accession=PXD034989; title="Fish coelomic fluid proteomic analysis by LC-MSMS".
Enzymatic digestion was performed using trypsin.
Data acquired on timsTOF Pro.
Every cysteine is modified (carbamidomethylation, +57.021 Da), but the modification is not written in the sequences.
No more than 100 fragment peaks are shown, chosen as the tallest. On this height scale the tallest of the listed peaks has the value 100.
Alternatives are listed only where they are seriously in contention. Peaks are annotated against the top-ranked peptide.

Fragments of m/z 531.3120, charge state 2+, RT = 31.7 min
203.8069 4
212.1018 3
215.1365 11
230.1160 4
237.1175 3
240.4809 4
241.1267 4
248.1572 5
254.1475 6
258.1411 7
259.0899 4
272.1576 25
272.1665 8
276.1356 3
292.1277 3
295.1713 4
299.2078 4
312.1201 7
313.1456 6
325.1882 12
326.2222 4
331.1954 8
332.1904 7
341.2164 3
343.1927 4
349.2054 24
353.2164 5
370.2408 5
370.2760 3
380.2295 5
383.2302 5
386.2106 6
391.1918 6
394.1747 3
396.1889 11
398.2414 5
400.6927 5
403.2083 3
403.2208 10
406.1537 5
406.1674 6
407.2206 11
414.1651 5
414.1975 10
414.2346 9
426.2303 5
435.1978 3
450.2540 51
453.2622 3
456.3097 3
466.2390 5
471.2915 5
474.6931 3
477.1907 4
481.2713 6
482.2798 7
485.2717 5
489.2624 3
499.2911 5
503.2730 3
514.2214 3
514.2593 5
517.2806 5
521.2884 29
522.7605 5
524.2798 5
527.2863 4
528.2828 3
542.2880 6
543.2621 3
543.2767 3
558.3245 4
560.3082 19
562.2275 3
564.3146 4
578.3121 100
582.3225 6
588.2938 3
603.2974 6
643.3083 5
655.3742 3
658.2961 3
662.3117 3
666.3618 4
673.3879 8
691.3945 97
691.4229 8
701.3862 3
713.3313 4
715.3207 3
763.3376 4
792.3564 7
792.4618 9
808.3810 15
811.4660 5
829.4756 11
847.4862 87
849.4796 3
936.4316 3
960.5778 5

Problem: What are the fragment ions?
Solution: y2 +TK = 248.1572 | y3 +T = 349.2054 | y4 +T = 450.2540 | y5 +A = 521.2884 | y6 +G = 578.3121 | y7 +I = 691.3945 | y9 +GV = 847.4862 | y10 +L = 960.5778 | b2 +TL = 215.1365 | b3 +G = 272.1576 | y3-H2O = 331.1954 | y5-H2O = 503.2730 | y6-H2O = 560.3082 | y7-H2O = 673.3879 | y9-H2O = 829.4756 | b3-H2O = 254.1475 | b4-H2O = 353.2164 | VIGA internal = 341.2164 | IGAT internal = 343.1927

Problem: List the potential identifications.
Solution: TLGVIGATTTK 99%